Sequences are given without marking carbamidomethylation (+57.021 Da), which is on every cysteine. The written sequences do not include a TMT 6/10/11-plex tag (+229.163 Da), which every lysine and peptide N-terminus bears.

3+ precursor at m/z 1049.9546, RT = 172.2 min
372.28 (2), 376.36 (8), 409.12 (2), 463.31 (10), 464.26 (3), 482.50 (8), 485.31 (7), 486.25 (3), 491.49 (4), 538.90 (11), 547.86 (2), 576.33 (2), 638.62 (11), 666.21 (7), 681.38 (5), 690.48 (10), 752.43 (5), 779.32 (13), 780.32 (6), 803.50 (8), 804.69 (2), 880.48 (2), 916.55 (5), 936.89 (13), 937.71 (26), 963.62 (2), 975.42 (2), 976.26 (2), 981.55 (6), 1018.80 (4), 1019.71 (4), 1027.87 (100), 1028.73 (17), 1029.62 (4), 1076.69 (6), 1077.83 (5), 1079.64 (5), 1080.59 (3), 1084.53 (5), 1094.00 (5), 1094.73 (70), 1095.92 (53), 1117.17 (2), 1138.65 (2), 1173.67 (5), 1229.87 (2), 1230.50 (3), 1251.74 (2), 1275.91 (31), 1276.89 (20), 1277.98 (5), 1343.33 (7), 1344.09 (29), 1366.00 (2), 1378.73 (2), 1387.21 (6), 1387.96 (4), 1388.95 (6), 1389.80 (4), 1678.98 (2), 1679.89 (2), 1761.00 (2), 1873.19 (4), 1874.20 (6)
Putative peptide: AAIPVAQTLPPVDEQLPVYLINLSK
Confidence: secure, 99%
Elemental formula: C141[13C]8H245N31[15N]2O40; Calculated monoisotopic mass: 3146.8361 Da; Precursor error: +1.9 ppm; Bonds covered: 15 of 24; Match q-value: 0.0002; Species: Paratrimastix pyriformis; Neutral mass: 3146.842 Da; Residues whose order the peaks leave open: A1-A2, P4-V5, Q7-T8, P10-V12, D13-L16, P17-V18
Ions assigned:
y1 376.36
y2 463.31
y3 576.33
y4 690.48
y5 803.50
y6 916.55
y7 1079.64
y9 1275.91
y9(2+) 638.62
y13 1761.00
y16(2+) 1027.87
b2 372.28
b3 485.31
b5 681.38
b6 752.43
b8 981.55
b9 1094.73
b12 1387.96
b16 1873.19
b16(2+) 936.89
b23(2+) 1343.33
y16-18(2+) 1018.80
b8-18 963.62
b9-18 1076.69
y2 isotope 464.26
b3 isotope 486.25
y5 isotope 804.69
b9-18 isotope 1077.83
y7 isotope 1080.59
b9 isotope 1095.92
y9 isotope 1276.89
b16 isotope 1874.20

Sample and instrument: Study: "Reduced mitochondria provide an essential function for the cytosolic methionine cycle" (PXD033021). The sample was taken from Paratrimastix pyriformis. Sample details: material: cells; tmt channels: differential centrifugation subcellular fractions (LOPIT). The protein sample was treated with trypsin for digestion. The spectra come from Orbitrap Fusion, and fragmentation was by CID. MS2 resolution: low (0.5 m/z tolerance).